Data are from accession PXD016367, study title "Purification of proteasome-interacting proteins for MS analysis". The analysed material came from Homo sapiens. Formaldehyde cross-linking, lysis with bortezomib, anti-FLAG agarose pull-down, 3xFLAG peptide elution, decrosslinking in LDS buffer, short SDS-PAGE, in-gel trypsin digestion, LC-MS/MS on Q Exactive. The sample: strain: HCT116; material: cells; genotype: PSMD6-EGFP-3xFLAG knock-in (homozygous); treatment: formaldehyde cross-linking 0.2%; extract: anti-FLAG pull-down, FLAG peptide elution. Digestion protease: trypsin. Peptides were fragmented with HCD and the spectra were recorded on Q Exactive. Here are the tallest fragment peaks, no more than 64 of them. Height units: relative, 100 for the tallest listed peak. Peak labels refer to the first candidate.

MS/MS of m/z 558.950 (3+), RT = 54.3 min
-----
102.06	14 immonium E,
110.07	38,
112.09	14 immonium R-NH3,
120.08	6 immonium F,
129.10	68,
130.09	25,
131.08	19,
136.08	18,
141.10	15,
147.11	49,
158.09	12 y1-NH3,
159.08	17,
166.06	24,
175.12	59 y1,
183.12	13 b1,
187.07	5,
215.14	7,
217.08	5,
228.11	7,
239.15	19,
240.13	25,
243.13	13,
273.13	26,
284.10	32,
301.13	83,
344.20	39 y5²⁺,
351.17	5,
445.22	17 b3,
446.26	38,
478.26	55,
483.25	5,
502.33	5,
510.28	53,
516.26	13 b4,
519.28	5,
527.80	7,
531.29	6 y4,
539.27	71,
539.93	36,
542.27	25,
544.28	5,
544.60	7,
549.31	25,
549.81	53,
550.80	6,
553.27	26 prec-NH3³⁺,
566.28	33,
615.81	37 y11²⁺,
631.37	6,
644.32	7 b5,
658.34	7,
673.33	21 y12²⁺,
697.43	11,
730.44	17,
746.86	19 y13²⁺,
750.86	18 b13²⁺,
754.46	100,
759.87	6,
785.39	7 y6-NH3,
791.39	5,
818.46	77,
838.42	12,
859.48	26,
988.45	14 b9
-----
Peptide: [Delta:H(2)C(2)]-RFDAQTGADREVQR (prob. 0.85)
PTMs: an acetaldehyde adduct on the N-terminus
Theoretical neutral mass: 1673.8234 Da
Bond coverage: 8 of 13
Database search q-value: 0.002
Neutral mass: 1673.828 Da